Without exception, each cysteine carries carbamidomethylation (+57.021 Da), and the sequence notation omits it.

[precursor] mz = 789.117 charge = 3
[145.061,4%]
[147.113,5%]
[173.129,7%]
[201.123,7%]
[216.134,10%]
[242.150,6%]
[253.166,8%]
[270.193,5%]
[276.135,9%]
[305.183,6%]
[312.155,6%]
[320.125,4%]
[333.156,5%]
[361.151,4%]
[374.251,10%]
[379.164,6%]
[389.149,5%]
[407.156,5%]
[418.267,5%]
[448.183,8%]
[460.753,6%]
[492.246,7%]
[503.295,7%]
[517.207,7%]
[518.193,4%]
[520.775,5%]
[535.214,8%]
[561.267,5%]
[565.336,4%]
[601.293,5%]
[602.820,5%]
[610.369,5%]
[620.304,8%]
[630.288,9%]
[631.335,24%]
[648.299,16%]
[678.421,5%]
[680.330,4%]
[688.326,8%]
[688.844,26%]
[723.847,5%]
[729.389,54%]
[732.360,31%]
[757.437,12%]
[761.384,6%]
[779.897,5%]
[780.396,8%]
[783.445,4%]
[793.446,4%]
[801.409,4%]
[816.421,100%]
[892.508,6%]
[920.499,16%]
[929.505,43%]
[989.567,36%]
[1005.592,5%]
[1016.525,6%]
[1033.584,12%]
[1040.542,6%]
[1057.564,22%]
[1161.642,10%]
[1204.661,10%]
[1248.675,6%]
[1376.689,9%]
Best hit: LRPGSVFYLQSKPVDIFLGTK (99%)
Mods: none; Matched intensity: 25%; Bond coverage: 15 of 20; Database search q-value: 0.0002; Precursor neutral mass: 2364.329 Da; Order taken from the database: L1-R2, P3-V6, G19-T20
What each peak is: 147.113 [y1], 201.123 [y4-NH3²⁺], 253.166 [b2-NH3], 270.193 [b2], 305.183 [y3], 312.155 [internal PVD], 418.267 [y4], 460.753 [b8²⁺], 492.246 [internal YLQS], 565.336 [y5], 610.369 [b6], 678.421 [y6], 757.437 [b7], 783.445 [prec-NH3³⁺], 793.446 [y7], 892.508 [y8], 920.499 [b8], 989.567 [y9], 1005.592 [a9], 1033.584 [b9], 1161.642 [b10], 1248.675 [b11]

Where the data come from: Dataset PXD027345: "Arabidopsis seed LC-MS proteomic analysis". The sample material stems from Arabidopsis thaliana. Cleavage enzyme: trypsin. Peptides were fragmented with HCD and the spectra were recorded on Q Exactive HF.